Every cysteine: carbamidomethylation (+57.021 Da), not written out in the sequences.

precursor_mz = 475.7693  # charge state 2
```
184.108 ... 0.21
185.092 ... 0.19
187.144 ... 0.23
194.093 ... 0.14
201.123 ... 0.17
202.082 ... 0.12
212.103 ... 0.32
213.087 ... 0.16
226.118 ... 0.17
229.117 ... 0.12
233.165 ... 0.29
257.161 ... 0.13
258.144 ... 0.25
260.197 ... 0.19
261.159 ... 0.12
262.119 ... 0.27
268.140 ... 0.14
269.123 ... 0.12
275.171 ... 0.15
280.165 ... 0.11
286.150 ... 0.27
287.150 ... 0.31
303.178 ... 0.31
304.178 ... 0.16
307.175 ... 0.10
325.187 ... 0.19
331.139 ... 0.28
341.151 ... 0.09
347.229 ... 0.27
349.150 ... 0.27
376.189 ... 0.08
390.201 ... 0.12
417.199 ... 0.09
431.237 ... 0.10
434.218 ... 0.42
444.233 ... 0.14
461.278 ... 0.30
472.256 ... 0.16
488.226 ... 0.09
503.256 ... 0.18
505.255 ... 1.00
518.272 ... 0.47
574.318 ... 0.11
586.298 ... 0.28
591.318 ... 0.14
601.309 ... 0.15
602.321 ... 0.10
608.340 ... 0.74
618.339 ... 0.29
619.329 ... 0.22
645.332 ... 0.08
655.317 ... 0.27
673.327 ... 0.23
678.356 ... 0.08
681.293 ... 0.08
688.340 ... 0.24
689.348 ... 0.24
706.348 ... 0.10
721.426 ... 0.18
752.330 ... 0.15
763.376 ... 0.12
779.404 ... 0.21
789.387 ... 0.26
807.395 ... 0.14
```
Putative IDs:
1) QTIFNSIK, probability 0.99
Modifications: none; Mass error: +0.8 ppm; Intensity explained: 25%; Backbone bonds with an ion: 4 of 7; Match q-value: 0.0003
Peak assignments: 212.103 b2-H2O; 213.087 b2-NH3; 260.197 y2; 325.187 b3-H2O; 331.139 int. FNS-H2O; 347.229 y3; 349.150 int. FNS; 472.256 b4-H2O; 586.298 b5-H2O; 591.318 y5-NH3; 608.340 y5; 673.327 b6-H2O; 721.426 y6
Looks chimeric with: IFDLADQK (2+), giving 261.159 b2; 275.171 y2; 376.189 b3; 390.201 y3; 574.318 y5; 689.348 y6

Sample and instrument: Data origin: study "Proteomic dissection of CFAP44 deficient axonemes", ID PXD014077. The sample derives from Leishmania mexicana MHOM/GT/2001/U1103. Promastigotes extracted with 1% octylglucoside, then 1M NaCl; flagellar skeletons purified by sucrose gradient centrifugation; FASP tryptic digestion; LC-MS/MS on Q Exactive; label-free quantitation (SINQ). Sample details: strain: MHOM/GT/2001/U1103 Cas9 T7; material: flagellar skeletons (axonemes) of promastigotes; genotype: parental (Cas9 T7); extract: detergent- and salt-insoluble flagellar skeleton fraction. Digestion protease: trypsin. Fragmentation: HCD; instrument: Q Exactive.